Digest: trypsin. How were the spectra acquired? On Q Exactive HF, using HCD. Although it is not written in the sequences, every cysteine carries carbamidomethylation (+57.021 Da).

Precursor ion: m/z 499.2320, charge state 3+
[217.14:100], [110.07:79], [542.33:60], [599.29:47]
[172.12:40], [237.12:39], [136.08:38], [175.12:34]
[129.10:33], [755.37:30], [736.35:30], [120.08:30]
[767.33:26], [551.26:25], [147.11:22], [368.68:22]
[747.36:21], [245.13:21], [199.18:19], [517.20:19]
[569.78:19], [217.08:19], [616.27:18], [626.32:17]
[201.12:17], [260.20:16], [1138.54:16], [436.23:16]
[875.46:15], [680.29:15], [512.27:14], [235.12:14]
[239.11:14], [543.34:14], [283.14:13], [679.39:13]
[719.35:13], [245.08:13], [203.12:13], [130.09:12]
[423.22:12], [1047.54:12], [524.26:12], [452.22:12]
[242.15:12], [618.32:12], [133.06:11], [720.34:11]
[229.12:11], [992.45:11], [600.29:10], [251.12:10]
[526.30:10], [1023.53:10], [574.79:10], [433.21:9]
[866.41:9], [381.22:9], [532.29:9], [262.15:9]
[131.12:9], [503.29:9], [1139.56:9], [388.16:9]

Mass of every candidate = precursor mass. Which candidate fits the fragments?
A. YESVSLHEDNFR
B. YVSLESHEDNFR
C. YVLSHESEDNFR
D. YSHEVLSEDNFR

Best fit: D
Matched b and y ion counts: 3 for A, 3 for B, 4 for C and 7 for D.

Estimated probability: 99%
Annotated peaks: {"imm. H": 110.07, "imm. Y": 136.08, "y1": 175.12, "imm. F": 120.08, "y6": 767.33, "y4": 551.26, "b4": 517.20, "b5": 616.27, "y3": 436.23, "b3": 388.16}
Likely co-fragmented peptide: MLLDSEQHPGQLK, 3+, precursor 499.26. Ions: y1 147.11, y2 260.20, y5 542.33, y6 679.39, y9 1023.53, y10 1138.54